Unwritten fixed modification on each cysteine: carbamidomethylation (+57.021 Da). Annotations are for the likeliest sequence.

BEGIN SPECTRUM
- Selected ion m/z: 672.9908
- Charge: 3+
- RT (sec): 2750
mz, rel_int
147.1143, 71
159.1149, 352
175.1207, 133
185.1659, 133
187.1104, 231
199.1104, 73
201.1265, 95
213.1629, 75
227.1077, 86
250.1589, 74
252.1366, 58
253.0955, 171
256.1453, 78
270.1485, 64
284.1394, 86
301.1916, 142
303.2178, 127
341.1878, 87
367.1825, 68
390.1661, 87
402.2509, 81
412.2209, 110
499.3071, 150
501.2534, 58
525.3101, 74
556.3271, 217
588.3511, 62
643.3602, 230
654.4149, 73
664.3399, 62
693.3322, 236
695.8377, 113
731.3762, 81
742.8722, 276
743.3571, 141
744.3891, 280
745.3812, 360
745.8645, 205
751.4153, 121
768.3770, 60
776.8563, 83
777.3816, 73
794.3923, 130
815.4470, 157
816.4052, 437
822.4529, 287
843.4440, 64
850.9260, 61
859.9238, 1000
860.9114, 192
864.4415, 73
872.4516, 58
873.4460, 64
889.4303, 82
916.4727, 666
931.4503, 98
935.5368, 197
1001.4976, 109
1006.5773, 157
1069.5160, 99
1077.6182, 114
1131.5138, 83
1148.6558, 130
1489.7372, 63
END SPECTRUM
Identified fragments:
* 175.1207 = y1
* 253.0955 = b2
* 402.2509 = y3
* 776.8563 = y12²⁺
* 794.3923 = y6
* 931.4503 = y7
First choice: HDLVSLCNFHNYDNLR
How sure: favoured

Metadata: Source organism: Homo sapiens. Recorded for this sample: strain: HK-2; material: cells. Protease for the digest: trypsin. The fragmentation method was HCD, and the measurements were made on Q Exactive.